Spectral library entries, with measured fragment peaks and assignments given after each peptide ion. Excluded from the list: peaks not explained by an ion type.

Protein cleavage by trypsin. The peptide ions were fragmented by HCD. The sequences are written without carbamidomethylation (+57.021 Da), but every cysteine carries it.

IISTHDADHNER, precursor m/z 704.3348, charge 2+
175.119,0.179 (y1)
199.180,0.713 (a2)
227.175,0.297 (b2)
239.114,0.056 (internal-TH)
253.093,0.086 (internal-HD)
296.197,0.068 (b3-H2O)
314.209,0.042 (b3)
354.140,0.047 (internal-THD)
418.207,0.094 (y3)
428.685,0.053 (y7++)
441.173,0.077 (internal-STHD)
497.208,0.821 (y8++)
538.241,0.047 (y4-NH3)
539.226,0.054 (y9-NH3++)
547.734,0.177 (y9++)
555.262,1.000 (y4)
582.249,0.179 (y10-H2O++)
591.248,0.834 (y10++)
647.788,0.317 (y11++)
667.341,0.090 (b6)
670.287,0.184 (y5)
695.328,0.098 (precursor-H2O++)
695.820,0.083 (precursor-NH3++)
741.326,0.537 (y6)
839.324,0.060 (y7-NH3)
853.403,0.058 (b8)
856.356,0.880 (y7)
993.410,0.418 (y8)
1094.468,0.196 (y9)
1164.471,0.071 (y10-NH3)
1181.492,0.894 (y10)
How sure: high, 99%

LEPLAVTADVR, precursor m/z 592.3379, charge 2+
175.119,0.076 (y1)
215.139,0.297 (a2)
243.133,0.131 (b2)
274.187,0.798 (y2)
282.181,0.361 (internal-PLA)
381.248,0.127 (internal-PLAV)
471.273,0.329 (y9++)
561.299,0.420 (y5)
660.367,0.401 (y6)
731.403,1.000 (y7)
844.488,0.282 (y8)
941.539,0.581 (y9)
How sure: high, 99%